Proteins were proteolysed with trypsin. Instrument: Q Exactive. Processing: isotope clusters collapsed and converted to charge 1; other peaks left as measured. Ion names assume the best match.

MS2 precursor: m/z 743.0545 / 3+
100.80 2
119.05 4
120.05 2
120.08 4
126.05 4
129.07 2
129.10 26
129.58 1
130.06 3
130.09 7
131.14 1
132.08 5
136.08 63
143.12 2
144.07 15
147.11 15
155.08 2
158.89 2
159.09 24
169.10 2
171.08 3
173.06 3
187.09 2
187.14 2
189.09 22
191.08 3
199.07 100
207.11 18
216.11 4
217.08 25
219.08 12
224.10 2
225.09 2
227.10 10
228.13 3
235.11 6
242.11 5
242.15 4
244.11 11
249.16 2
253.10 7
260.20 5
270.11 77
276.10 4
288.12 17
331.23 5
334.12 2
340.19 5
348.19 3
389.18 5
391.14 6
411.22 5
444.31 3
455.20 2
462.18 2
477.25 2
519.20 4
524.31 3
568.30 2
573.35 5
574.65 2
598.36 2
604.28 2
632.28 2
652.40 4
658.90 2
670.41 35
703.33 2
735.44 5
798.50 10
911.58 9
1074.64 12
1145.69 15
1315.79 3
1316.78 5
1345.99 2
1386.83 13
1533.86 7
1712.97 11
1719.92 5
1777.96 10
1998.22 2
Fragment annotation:
147.11	y1 +K
260.20	y2 +L
331.23	y3 +A
444.31	y4 +I
670.41	y6 +PE
798.50	y7 +K
911.58	y8 +L
1074.64	y9 +Y
1145.69	y10 +A
573.35	y10^2
1315.79	y12 +GI
1386.83	y13 +A
1533.86	y14 +M(+15.99)
1719.92	y15 +W
217.08	b2 +DT
288.12	b3 +A
129.10	y1-H2O
130.09	y1-NH3
652.40	y6-H2O
1712.97	y16-CH4SO
199.07	b2-H2O
270.11	b3-H2O
189.09	a2
129.07	internal AG
191.08	internal M(+15.99)A-CO
207.11	internal AY-CO
216.11	internal GW-CO
219.08	internal M(+15.99)A
227.10	internal PE
235.11	internal AY
242.15	internal AGI
244.11	internal GW
276.10	internal M(+15.99)AG
334.12	internal WM(+15.99)
340.19	internal PEI
348.19	internal IAY
389.18	internal M(+15.99)AGI
391.14	internal GWM(+15.99)
411.22	internal PEIA
462.18	internal GWM(+15.99)A
524.31	internal PEIAL
136.08	imm(Y)
159.09	imm(W)
Proposed peptides:
* DTAYGWM(+15.99)AGIAYLKPEIALK - 0.99
Modifications: oxidation on M7
Elemental formula: C104H159N23O29S
Calculated mass: 2226.1395 Da
Precursor error: +1.0 ppm
Bonds covered: 15 of 19
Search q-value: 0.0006
Residues whose order the peaks leave open: D1-T2, Y4-G5, G9-I10, P15-E16